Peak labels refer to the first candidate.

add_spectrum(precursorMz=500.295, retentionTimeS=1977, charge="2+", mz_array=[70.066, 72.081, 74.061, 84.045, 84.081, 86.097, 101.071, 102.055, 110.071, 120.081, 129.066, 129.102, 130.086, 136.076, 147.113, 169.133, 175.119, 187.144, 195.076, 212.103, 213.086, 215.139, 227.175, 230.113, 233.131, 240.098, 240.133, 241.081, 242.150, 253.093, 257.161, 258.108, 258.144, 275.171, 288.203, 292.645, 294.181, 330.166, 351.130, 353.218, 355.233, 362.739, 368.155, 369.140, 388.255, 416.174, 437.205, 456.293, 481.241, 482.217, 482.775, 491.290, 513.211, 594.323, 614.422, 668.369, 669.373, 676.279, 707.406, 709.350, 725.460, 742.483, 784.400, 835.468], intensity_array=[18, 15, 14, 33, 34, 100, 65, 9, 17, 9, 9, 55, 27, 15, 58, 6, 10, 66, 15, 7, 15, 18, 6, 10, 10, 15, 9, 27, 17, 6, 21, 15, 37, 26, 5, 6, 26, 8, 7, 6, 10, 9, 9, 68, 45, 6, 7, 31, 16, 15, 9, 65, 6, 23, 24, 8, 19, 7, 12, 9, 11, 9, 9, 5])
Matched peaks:
147.113: y1+
275.171: y2+
388.255: y3+
614.422: y5+
742.483: y6+
258.108: b2+
129.102: y1-H2O+
130.086: y1-NH3+
257.161: y2-H2O+
258.144: y2-NH3+
725.460: y6-NH3+
240.098: b2-H2O+
241.081: b2-NH3+
368.155: b3-H2O+
369.140: b3-NH3+
481.241: b4-H2O+
594.323: b5-H2O+
707.406: b6-H2O+
835.468: b7-H2O+
101.071: a1+
230.113: a2+
491.290: parent-H2O++
227.175: internal LL
242.150: internal QL
355.233: internal QLL
84.045: E-H2O immonium
84.081: K-NH3 immonium
86.097: L/I immonium
102.055: E immonium
Candidates:
1. QEQLLLQK, 0.99
PTMs: none
Formula: C44H78N12O14
Theoretical neutral mass: 998.5760 Da
Intensity explained: 65%
Cleavages seen: 5 of 7
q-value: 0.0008
Observed mass: 998.575 Da

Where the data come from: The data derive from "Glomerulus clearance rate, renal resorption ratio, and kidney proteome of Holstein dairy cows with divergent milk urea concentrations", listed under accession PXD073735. This sample is of Bos taurus origin. Sample conditions: strain: German Holstein; material: kidney cortex and medulla; medium: total mixed ration, 15% crude protein. The digesting enzyme was trypsin. What were the spectra measured on? Q Exactive HF.